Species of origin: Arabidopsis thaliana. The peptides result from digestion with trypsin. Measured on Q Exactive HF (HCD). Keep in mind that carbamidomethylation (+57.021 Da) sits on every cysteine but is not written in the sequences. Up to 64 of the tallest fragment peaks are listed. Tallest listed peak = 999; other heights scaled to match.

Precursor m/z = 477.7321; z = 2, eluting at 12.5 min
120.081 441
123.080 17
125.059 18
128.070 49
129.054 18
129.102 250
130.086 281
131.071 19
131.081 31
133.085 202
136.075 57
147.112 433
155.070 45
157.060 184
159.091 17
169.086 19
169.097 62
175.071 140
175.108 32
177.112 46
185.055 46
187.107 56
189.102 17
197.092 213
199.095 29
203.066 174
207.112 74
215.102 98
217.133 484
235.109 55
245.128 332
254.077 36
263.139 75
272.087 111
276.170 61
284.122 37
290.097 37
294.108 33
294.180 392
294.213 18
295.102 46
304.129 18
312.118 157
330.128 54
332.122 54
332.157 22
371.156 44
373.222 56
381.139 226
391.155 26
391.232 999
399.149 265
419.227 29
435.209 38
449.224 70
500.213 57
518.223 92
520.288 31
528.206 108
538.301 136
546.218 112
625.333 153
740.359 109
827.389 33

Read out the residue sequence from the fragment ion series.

The 2+ precursor at m/z 477.7321 corresponds to a neutral mass of 953.450 Da.

Reading from the C-terminal end, the y series starts at water plus a proton (19.018):
y1 147.112: +128.094 = K
y2 294.180: +147.068 = F
y3 391.232: +97.052 = P
y4 538.301: +147.069 = F
y5 625.333: +87.032 = S
y6 740.359: +115.026 = D
y7 827.389: +87.030 = S
Delta mass, final y ion to intact peptide (MH+): 127.07 = V with the terminal +27.99

b series, read from the N-terminus, starting from a proton (1.007):
b1 128.070: +127.063 = V with the terminal +27.99
b2 215.102: +87.032 = S
b3 330.128: +115.026 = D

Answer: the peptide is (fo)-VSDSFPFK, with calculated mass 953.449 Da.

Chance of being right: 0.90
Fragment assignments: F immonium (120.081), b1+ (128.070), y1-H2O+ (129.102), y1-NH3+ (130.086), y1+ (147.112), internal-SD-CO (175.071), internal-SD-H2O (185.055), a2+ (187.107), b2-H2O+ (197.092), internal-SD (203.066), internal-SF-CO (207.112), b2+ (215.102), internal-FP-CO (217.133), internal-SF (235.109), internal-FP (245.128), internal-SDS-H2O (272.087), y2-H2O+ (276.170), internal-SDS (290.097), y2+ (294.180), b3-H2O+ (312.118), b3+ (330.128), internal-SFP (332.157), y3-H2O+ (373.222), y3+ (391.232), b4-H2O+ (399.149), y4-H2O+ (520.288), y4+ (538.301), b5-H2O+ (546.218), y5+ (625.333), y6+ (740.359), y7+ (827.389)